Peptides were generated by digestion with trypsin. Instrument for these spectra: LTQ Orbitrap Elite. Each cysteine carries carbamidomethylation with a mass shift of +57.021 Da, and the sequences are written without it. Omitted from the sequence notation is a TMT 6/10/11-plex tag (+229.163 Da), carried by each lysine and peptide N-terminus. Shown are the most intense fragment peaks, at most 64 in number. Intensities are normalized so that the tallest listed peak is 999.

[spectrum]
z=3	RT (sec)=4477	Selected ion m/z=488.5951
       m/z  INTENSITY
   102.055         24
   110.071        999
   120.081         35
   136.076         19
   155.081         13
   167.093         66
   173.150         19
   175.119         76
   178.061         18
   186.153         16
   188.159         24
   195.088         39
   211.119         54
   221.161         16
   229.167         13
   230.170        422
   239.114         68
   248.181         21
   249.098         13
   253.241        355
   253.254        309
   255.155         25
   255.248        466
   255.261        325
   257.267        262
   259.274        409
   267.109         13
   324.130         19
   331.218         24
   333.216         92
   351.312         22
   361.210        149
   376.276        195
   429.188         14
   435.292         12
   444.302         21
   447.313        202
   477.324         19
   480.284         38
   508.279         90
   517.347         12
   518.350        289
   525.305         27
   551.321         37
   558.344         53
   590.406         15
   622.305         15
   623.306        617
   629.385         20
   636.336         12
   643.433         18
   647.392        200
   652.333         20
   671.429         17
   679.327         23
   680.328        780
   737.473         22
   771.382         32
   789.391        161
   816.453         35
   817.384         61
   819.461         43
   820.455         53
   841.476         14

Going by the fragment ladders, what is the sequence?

From precursor m/z 488.5951 and charge 3+, the neutral mass comes to 1462.763 Da.

y series | from C-terminus | start H2O + H+ (19.018):
y1 376.276: +357.258 = K(+229.16)
y2 447.313: +71.037 = A
y3 518.350: +71.037 = A
y4 647.392: +129.042 = E
y6 841.476: +194.084 = possibly G + H (order not shown)
Gap from the last y ion to MH+: 622.29 = a gap (residues unknown)

b fragments, read from the N-terminus, starting with one proton (1.007):
b1 361.210: +360.203 = M with the terminal +229.16
b2 508.279: +147.069 = F
b3 623.306: +115.027 = D
b4 680.328: +57.022 = G
b5 817.384: +137.056 = H

So the match is MFDGHEAAK, and its mass works out to 1462.764 Da.

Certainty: 99%
Ion assignments: 376.276 (y1), 447.313 (y2), 518.350 (y3), 647.392 (y4), 841.476 (y6), 361.210 (b1), 508.279 (b2), 623.306 (b3), 680.328 (b4), 817.384 (b5), 629.385 (y4-H2O), 333.216 (a1), 480.284 (a2), 652.333 (a4), 789.391 (a5), 167.093 (int(GH-CO)), 195.088 (int(GH)), 239.114 (int(HE-CO)), 249.098 (int(HE-H2O)), 267.109 (int(HE)), 324.130 (int(GHE)), 102.055 (immonium E), 110.071 (immonium H), 120.081 (immonium F), 230.170 (whole tag)